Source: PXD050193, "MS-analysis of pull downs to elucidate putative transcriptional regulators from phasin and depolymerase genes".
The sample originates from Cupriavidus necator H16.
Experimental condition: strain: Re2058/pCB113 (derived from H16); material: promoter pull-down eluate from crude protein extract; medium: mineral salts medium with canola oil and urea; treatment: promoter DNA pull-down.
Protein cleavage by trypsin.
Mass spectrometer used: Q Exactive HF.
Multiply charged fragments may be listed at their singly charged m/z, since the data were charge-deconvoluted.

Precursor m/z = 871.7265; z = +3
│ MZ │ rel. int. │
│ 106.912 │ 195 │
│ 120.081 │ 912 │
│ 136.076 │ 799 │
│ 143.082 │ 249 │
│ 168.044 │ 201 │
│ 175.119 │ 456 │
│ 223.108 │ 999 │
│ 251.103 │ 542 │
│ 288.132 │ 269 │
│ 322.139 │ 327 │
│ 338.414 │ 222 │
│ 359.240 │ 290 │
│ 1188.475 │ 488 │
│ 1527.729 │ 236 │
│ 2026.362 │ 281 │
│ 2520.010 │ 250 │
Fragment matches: y1 +R (175.119); y3 +AL (359.240); y10 (1188.475); b2 +SY (251.103); b3 +A (322.139); a2 (223.108); internal AA (143.082); immonium F (120.081); immonium Y (136.076)
Matches:
1. SYAAEDATVIFGTVYDDSM(+15.99)SDALR [tentative]